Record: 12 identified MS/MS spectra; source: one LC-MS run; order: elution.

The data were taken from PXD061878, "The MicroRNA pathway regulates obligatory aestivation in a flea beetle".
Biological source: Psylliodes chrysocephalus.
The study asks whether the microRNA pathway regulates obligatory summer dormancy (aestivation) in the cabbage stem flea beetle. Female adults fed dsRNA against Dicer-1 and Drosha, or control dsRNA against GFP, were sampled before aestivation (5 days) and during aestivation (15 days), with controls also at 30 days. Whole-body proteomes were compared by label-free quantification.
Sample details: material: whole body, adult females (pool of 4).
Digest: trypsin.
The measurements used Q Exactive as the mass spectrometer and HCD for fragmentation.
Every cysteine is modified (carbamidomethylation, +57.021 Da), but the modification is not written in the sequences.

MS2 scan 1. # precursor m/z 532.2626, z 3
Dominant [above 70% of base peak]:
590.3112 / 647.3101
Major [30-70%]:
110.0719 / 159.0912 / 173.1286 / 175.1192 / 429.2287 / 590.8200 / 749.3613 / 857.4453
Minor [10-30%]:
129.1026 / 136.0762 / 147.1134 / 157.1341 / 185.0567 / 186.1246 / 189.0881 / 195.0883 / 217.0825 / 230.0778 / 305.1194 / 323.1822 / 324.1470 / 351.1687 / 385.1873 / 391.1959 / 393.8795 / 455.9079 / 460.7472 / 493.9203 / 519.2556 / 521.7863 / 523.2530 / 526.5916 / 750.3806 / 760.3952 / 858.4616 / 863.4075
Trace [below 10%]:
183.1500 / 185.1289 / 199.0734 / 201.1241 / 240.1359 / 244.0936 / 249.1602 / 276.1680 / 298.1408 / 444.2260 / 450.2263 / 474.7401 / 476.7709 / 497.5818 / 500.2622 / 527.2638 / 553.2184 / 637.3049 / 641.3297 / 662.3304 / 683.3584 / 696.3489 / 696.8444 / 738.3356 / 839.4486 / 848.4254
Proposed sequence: DNWHGKPLGAQSER (firm)
Monoisotopic mass: 1593.7648 Da
Bonds covered: 10 of 13
Precursor neutral mass: 1593.766 Da
Fragment matches:
m/z 175.12: y1
m/z 391.20: y3
m/z 519.26: y4
m/z 647.31: y6
m/z 760.40: y7
m/z 857.45: y8
m/z 429.23: y8(2+)
m/z 521.79: y10(2+)
m/z 590.31: y11(2+)
m/z 393.88: y11(3+)
m/z 683.36: y12(2+)
m/z 455.91: y12(3+)
m/z 493.92: y13(3+)
m/z 230.08: b2
m/z 553.22: b4
m/z 738.34: b6
m/z 474.74: b8(2+)
m/z 839.45: y8-H2O
m/z 637.30: b12-H2O(2+)
m/z 526.59: precursor-NH3(3+)
m/z 186.12: internal GK
m/z 189.09: internal SE-CO
m/z 195.09: internal HG
m/z 199.07: internal SE-H2O
m/z 217.08: internal SE
m/z 323.18: internal HGK
m/z 324.15: internal WH
m/z 110.07: H immonium
m/z 159.09: W immonium

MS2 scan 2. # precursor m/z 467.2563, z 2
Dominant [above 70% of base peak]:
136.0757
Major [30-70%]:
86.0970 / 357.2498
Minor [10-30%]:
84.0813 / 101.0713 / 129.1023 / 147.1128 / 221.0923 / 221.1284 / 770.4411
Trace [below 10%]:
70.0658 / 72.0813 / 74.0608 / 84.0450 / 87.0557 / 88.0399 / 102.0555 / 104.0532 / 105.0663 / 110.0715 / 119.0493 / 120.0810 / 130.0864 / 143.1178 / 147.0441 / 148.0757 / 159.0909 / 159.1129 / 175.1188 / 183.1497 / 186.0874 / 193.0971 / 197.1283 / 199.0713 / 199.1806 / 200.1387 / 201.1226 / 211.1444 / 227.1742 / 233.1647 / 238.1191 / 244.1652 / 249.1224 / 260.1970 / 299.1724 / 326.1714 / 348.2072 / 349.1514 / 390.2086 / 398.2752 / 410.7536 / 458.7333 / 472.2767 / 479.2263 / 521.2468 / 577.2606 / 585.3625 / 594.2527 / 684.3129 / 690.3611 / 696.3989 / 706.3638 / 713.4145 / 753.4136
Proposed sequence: YGQIDPIK (firm)
Monoisotopic mass: 932.4967 Da
Bonds covered: 7 of 7
Precursor neutral mass: 932.498 Da
Fragment matches:
m/z 147.11: y1
m/z 260.20: y2
m/z 357.25: y3
m/z 472.28: y4
m/z 585.36: y5
m/z 713.41: y6
m/z 770.44: y7
m/z 221.09: b2
m/z 349.15: b3
m/z 577.26: b5
m/z 129.10: y1-H2O
m/z 130.09: y1-NH3
m/z 696.40: y6-NH3
m/z 348.21: y6-H2O(2+)
m/z 753.41: y7-NH3
m/z 193.10: a2
m/z 183.15: internal PI-CO
m/z 186.09: internal GQ
m/z 211.14: internal PI
m/z 299.17: internal GQI
m/z 326.17: internal IDP
m/z 70.07: P immonium
m/z 84.05: Q-NH3 immonium
m/z 84.08: K-NH3 immonium
m/z 86.10: L/I immonium
m/z 88.04: D immonium
m/z 101.07: Q immonium
m/z 136.08: Y immonium

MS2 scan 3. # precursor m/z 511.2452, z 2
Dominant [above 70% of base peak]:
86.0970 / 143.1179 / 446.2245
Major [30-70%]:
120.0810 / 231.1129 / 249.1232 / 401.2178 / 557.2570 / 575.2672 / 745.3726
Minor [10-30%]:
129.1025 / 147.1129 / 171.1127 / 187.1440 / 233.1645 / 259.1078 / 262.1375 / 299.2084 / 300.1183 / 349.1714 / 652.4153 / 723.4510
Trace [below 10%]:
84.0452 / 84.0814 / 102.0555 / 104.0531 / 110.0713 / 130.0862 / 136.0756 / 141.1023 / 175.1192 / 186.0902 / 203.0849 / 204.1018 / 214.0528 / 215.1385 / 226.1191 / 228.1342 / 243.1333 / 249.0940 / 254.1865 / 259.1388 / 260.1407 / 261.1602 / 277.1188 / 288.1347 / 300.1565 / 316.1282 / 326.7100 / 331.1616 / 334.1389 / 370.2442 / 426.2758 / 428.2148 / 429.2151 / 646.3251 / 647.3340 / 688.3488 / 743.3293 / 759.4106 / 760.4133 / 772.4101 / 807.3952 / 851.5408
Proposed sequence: EFGIEPSDK (firm)
Monoisotopic mass: 1020.4764 Da
Bonds covered: 7 of 8
Precursor neutral mass: 1020.476 Da
Fragment matches:
m/z 147.11: y1
m/z 262.14: y2
m/z 349.17: y3
m/z 446.22: y4
m/z 575.27: y5
m/z 288.13: y5(2+)
m/z 688.35: y6
m/z 745.37: y7
m/z 277.12: b2
m/z 334.14: b3
m/z 129.10: y1-H2O
m/z 130.09: y1-NH3
m/z 331.16: y3-H2O
m/z 428.21: y4-H2O
m/z 557.26: y5-H2O
m/z 259.11: b2-H2O
m/z 316.13: b3-H2O
m/z 429.22: b4-H2O
m/z 102.06: a1
m/z 249.12: a2
m/z 143.12: internal GI-CO
m/z 171.11: internal GI
m/z 215.14: internal IE-CO
m/z 243.13: internal IE
m/z 300.12: internal PSD
m/z 300.16: internal GIE
m/z 84.05: E-H2O immonium
m/z 84.08: K-NH3 immonium
m/z 86.10: L/I immonium
m/z 120.08: F immonium

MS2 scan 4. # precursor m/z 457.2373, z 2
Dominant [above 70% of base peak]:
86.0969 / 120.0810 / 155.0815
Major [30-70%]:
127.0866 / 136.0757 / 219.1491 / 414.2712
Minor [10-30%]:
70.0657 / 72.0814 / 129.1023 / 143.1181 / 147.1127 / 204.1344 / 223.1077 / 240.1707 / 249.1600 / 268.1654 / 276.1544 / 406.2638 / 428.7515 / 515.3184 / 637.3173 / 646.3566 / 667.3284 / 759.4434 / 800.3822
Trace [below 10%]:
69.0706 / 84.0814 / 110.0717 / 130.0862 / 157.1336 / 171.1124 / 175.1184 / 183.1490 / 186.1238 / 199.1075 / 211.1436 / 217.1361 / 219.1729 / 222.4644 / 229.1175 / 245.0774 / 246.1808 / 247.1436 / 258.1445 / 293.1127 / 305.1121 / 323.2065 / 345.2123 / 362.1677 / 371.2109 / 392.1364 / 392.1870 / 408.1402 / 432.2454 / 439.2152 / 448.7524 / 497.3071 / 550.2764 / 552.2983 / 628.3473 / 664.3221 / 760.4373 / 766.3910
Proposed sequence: FVDLYEK (firm)
Monoisotopic mass: 912.4593 Da
Bonds covered: 6 of 6
Precursor neutral mass: 912.460 Da
Fragment matches:
m/z 147.11: y1
m/z 276.15: y2
m/z 439.22: y3
m/z 552.30: y4
m/z 667.33: y5
m/z 766.39: y6
m/z 247.14: b2
m/z 362.17: b3
m/z 129.10: y1-H2O
m/z 130.09: y1-NH3
m/z 258.14: y2-H2O
m/z 219.15: a2
m/z 229.12: internal DL
m/z 293.11: internal YE
m/z 72.08: V immonium
m/z 84.08: K-NH3 immonium
m/z 86.10: L/I immonium
m/z 120.08: F immonium
m/z 136.08: Y immonium
Probably co-isolated: GPLMTPIGK, 2+, precursor 457.26. Ions: b2 155.08, y2 204.13, b3 268.17, y4 414.27, y5 515.32, y6 646.36, y7 759.44

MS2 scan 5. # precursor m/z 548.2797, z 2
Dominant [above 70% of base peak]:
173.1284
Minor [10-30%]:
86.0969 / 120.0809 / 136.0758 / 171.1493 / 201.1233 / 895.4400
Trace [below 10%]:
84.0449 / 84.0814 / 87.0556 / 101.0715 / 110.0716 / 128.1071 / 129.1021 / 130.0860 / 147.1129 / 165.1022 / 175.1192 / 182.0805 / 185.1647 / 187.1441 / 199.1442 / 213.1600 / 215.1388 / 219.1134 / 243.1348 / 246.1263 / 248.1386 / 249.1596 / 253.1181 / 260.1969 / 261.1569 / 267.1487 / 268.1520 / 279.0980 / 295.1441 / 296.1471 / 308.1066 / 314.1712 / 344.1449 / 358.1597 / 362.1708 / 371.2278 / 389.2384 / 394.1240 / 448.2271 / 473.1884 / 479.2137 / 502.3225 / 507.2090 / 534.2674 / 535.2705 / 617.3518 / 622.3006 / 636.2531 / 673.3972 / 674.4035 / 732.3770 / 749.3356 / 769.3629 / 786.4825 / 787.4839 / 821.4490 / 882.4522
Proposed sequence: SIYDDIEIK (firm)
Monoisotopic mass: 1094.5496 Da
Bonds covered: 7 of 8
Precursor neutral mass: 1094.545 Da
Fragment matches:
m/z 147.11: y1
m/z 260.20: y2
m/z 389.24: y3
m/z 502.32: y4
m/z 617.35: y5
m/z 732.38: y6
m/z 895.44: y7
m/z 448.23: y7(2+)
m/z 201.12: b2
m/z 479.21: b4
m/z 129.10: y1-H2O
m/z 130.09: y1-NH3
m/z 371.23: y3-H2O
m/z 173.13: a2
m/z 215.14: internal IE-CO
m/z 243.13: internal IE
m/z 279.10: internal YD
m/z 344.14: internal DDI
m/z 358.16: internal DIE
m/z 394.12: internal YDD
m/z 473.19: internal DDIE
m/z 507.21: internal IYDD
m/z 84.04: E-H2O immonium
m/z 84.08: K-NH3 immonium
m/z 86.10: L/I immonium
m/z 136.08: Y immonium

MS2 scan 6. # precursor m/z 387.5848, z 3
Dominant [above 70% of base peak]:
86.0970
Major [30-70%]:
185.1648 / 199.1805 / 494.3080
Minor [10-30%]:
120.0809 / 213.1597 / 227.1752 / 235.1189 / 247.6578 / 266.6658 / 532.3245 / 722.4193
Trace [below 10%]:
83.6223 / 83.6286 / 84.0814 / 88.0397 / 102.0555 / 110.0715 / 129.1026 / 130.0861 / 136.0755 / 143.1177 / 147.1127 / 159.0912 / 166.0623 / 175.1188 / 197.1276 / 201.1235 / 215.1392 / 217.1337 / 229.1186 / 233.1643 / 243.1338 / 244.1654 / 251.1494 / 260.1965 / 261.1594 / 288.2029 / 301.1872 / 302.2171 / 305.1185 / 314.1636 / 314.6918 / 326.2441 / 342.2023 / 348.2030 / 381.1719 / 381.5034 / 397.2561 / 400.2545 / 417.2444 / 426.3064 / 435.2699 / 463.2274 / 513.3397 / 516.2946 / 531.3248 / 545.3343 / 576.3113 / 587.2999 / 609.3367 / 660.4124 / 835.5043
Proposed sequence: LVIIIDPHIK (firm)
Monoisotopic mass: 1159.7329 Da
Bonds covered: 8 of 9
Precursor neutral mass: 1159.733 Da
Fragment matches:
m/z 147.11: y1
m/z 260.20: y2
m/z 397.26: y3
m/z 494.31: y4
m/z 247.66: y4(2+)
m/z 609.34: y5
m/z 722.42: y6
m/z 835.50: y7
m/z 213.16: b2
m/z 326.24: b3
m/z 129.10: y1-H2O
m/z 130.09: y1-NH3
m/z 185.16: a2
m/z 199.18: internal II-CO
m/z 201.12: internal ID-CO
m/z 227.18: internal II
m/z 229.12: internal ID
m/z 235.12: internal PH
m/z 251.15: internal HI
m/z 342.20: internal IID
m/z 348.20: internal PHI
m/z 463.23: internal IDPH
m/z 84.08: K-NH3 immonium
m/z 86.10: L/I immonium
m/z 88.04: D immonium
m/z 110.07: H immonium

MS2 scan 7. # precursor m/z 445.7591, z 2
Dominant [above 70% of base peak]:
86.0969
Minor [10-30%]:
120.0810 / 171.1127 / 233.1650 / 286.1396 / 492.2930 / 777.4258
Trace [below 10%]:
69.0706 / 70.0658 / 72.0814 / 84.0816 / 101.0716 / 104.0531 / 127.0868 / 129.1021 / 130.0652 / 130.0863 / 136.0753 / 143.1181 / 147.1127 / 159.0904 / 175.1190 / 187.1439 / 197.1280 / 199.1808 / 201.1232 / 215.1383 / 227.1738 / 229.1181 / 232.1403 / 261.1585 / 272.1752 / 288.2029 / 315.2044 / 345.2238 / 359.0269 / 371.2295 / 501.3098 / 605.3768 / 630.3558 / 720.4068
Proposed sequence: IGDLFLGR (firm)
Monoisotopic mass: 889.5022 Da
Bonds covered: 7 of 7
Precursor neutral mass: 889.504 Da
Fragment matches:
m/z 175.12: y1
m/z 232.14: y2
m/z 345.22: y3
m/z 492.29: y4
m/z 605.38: y5
m/z 720.41: y6
m/z 777.43: y7
m/z 171.11: b2
m/z 286.14: b3
m/z 143.12: a2
m/z 201.12: internal DL-CO
m/z 229.12: internal DL
m/z 233.17: internal LF-CO
m/z 261.16: internal LF
m/z 86.10: L/I immonium
m/z 120.08: F immonium

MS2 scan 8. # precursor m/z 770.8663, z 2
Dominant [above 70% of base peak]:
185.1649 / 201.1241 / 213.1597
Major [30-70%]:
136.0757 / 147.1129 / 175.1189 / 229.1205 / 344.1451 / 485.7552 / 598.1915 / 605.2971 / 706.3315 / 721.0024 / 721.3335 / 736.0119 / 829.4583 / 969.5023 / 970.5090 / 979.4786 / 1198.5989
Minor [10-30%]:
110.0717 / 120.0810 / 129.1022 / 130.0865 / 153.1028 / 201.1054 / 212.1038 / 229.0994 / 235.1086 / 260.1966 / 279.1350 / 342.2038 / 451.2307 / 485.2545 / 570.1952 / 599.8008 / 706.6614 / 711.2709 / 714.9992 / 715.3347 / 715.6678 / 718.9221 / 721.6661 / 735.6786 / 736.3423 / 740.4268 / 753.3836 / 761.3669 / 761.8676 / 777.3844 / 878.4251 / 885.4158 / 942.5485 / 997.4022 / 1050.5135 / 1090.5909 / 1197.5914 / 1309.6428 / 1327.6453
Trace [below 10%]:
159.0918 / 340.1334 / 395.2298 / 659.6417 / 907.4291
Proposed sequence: DLDFATTATPTEMK (firm)
Monoisotopic mass: 1539.7127 Da
Bonds covered: 8 of 13
Precursor neutral mass: 1539.718 Da
Fragment matches:
m/z 147.11: y1
m/z 605.30: y5
m/z 777.38: y7
m/z 878.43: y8
m/z 979.48: y9
m/z 1050.51: y10
m/z 1197.59: y11
m/z 229.12: b2
m/z 344.15: b3
m/z 129.10: y1-H2O
m/z 130.09: y1-NH3
m/z 201.12: a2
m/z 761.87: precursor-H2O(2+)
m/z 120.08: F immonium

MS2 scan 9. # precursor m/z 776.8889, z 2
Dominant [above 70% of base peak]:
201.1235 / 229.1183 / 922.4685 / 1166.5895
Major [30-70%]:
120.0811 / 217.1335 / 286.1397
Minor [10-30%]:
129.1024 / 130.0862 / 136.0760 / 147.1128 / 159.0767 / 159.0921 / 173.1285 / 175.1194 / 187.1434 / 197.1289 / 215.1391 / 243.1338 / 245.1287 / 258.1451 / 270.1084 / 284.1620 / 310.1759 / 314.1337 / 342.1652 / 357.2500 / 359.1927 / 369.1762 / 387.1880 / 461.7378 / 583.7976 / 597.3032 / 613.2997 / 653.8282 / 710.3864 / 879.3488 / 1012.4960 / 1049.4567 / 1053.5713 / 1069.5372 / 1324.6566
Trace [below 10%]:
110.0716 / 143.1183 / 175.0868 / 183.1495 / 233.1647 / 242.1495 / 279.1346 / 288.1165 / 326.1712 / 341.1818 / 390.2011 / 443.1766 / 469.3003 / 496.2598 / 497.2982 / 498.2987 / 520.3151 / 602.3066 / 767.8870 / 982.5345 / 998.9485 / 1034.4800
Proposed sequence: VEGTPFPDITWYK (firm)
Monoisotopic mass: 1551.7609 Da
Bonds covered: 10 of 12
Precursor neutral mass: 1551.763 Da
Fragment matches:
m/z 147.11: y1
m/z 310.18: y2
m/z 496.26: y3
m/z 597.30: y4
m/z 710.39: y5
m/z 922.47: y7
m/z 461.74: y7(2+)
m/z 1069.54: y8
m/z 1166.59: y9
m/z 583.80: y9(2+)
m/z 1324.66: y11
m/z 229.12: b2
m/z 286.14: b3
m/z 387.19: b4
m/z 129.10: y1-H2O
m/z 130.09: y1-NH3
m/z 653.83: y11-H2O(2+)
m/z 369.18: b4-H2O
m/z 613.30: b6-H2O
m/z 201.12: a2
m/z 258.15: a3
m/z 359.19: a4
m/z 767.89: precursor-H2O(2+)
m/z 159.08: internal GT
m/z 187.14: internal IT-CO
m/z 197.13: internal IT-H2O
m/z 215.14: internal IT
m/z 217.13: internal PF-CO
m/z 245.13: internal PF
m/z 270.11: internal EGT-H2O
m/z 288.12: internal EGT
m/z 326.17: internal PDI
m/z 120.08: F immonium
m/z 136.08: Y immonium
m/z 159.09: W immonium

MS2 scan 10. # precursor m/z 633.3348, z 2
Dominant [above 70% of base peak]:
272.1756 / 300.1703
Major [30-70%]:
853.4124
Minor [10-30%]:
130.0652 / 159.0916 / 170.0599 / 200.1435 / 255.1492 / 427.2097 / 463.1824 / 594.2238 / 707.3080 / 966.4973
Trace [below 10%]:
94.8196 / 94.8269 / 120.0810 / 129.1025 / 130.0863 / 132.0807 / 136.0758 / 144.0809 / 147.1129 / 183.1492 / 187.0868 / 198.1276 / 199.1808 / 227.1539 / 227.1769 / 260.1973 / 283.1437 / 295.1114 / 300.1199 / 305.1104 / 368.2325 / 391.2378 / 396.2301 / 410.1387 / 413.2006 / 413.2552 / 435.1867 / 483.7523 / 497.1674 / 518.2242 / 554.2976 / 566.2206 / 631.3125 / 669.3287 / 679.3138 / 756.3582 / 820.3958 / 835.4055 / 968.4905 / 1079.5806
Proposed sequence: WLLPSDYMIK (firm)
Monoisotopic mass: 1264.6526 Da
Bonds covered: 9 of 9
Precursor neutral mass: 1264.655 Da
Fragment matches:
m/z 147.11: y1
m/z 260.20: y2
m/z 391.24: y3
m/z 554.30: y4
m/z 669.33: y5
m/z 756.36: y6
m/z 853.41: y7
m/z 427.21: y7(2+)
m/z 966.50: y8
m/z 483.75: y8(2+)
m/z 1079.58: y9
m/z 300.17: b2
m/z 413.26: b3
m/z 129.10: y1-H2O
m/z 130.09: y1-NH3
m/z 835.41: y7-H2O
m/z 272.18: a2
m/z 199.18: internal LL-CO
m/z 227.18: internal LL
m/z 295.11: internal YM
m/z 300.12: internal PSD
m/z 410.14: internal DYM
m/z 413.20: internal LPSD
m/z 463.18: internal PSDY
m/z 497.17: internal SDYM
m/z 594.22: internal PSDYM
m/z 707.31: internal PSDYMI
m/z 136.08: Y immonium
m/z 159.09: W immonium

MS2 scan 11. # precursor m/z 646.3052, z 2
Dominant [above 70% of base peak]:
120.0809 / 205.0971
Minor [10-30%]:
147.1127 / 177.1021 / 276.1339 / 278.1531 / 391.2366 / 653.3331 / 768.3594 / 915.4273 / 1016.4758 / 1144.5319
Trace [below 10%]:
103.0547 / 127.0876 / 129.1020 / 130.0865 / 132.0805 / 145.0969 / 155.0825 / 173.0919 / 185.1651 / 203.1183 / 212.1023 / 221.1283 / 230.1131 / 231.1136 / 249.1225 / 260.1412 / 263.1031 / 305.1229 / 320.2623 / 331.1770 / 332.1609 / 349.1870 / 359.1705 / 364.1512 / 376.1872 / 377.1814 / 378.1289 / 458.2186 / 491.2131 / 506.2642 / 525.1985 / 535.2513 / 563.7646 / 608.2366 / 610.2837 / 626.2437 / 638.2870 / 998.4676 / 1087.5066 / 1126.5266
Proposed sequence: FGATFDFDLMK (firm)
Monoisotopic mass: 1290.5955 Da
Bonds covered: 10 of 10
Precursor neutral mass: 1290.596 Da
Fragment matches:
m/z 147.11: y1
m/z 278.15: y2
m/z 391.24: y3
m/z 506.26: y4
m/z 653.33: y5
m/z 768.36: y6
m/z 915.43: y7
m/z 458.22: y7(2+)
m/z 1016.48: y8
m/z 1087.51: y9
m/z 1144.53: y10
m/z 205.10: b2
m/z 276.13: b3
m/z 377.18: b4
m/z 129.10: y1-H2O
m/z 130.09: y1-NH3
m/z 260.14: y2-H2O
m/z 998.47: y8-H2O
m/z 535.25: y9-H2O(2+)
m/z 1126.53: y10-H2O
m/z 563.76: y10-H2O(2+)
m/z 359.17: b4-H2O
m/z 177.10: a2
m/z 349.19: a4
m/z 145.10: internal AT-CO
m/z 155.08: internal AT-H2O
m/z 173.09: internal AT
m/z 212.10: internal GAT-H2O
m/z 221.13: internal TF-CO
m/z 230.11: internal GAT
m/z 231.11: internal TF-H2O
m/z 249.12: internal TF
m/z 263.10: internal FD
m/z 364.15: internal TFD
m/z 376.19: internal FDL
m/z 378.13: internal DFD
m/z 491.21: internal DFDL
m/z 525.20: internal FDFD
m/z 120.08: F immonium

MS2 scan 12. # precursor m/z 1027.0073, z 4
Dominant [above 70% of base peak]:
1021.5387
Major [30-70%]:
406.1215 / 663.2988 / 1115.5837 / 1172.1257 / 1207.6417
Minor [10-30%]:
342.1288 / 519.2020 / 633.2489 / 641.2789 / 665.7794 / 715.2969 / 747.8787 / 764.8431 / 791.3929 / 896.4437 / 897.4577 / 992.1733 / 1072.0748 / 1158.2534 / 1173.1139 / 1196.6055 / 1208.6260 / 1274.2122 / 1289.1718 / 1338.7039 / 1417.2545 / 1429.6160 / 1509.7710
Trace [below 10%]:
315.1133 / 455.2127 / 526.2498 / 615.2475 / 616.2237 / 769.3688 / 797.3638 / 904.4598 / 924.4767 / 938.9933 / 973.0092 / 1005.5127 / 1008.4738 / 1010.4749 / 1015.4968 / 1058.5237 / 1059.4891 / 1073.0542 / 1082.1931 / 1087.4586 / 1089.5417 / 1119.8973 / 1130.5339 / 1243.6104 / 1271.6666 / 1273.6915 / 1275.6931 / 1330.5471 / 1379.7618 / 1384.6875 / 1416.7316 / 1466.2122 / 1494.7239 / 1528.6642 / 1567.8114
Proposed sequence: NCMLNPEDIADGVVYALSTPPHVQVHEITIKPVGEDF (firm)
Monoisotopic mass: 4103.9973 Da
Bonds covered: 20 of 36
Precursor neutral mass: 4104.000 Da
Fragment matches:
m/z 663.30: y6
m/z 791.39: y7
m/z 904.46: y8
m/z 1005.51: y9
m/z 1384.69: y12
m/z 924.48: y16(2+)
m/z 973.01: y17(2+)
m/z 1021.54: y18(2+)
m/z 1072.07: y19(2+)
m/z 1115.58: y20(2+)
m/z 1172.13: y21(2+)
m/z 1207.64: y22(2+)
m/z 1289.17: y23(2+)
m/z 1338.70: y24(2+)
m/z 1416.73: y26(2+)
m/z 1509.77: y28(2+)
m/z 1158.25: y32(3+)
m/z 406.12: b3
m/z 519.20: b4
m/z 633.25: b5
m/z 1087.46: b9
m/z 1330.55: b12
m/z 1429.62: b13
m/z 1528.66: b14
m/z 615.25: b5-H2O
m/z 616.22: b5-NH3
m/z 342.13: internal PED
m/z 455.21: internal PEDI
m/z 526.25: internal PEDIA
m/z 641.28: internal PEDIAD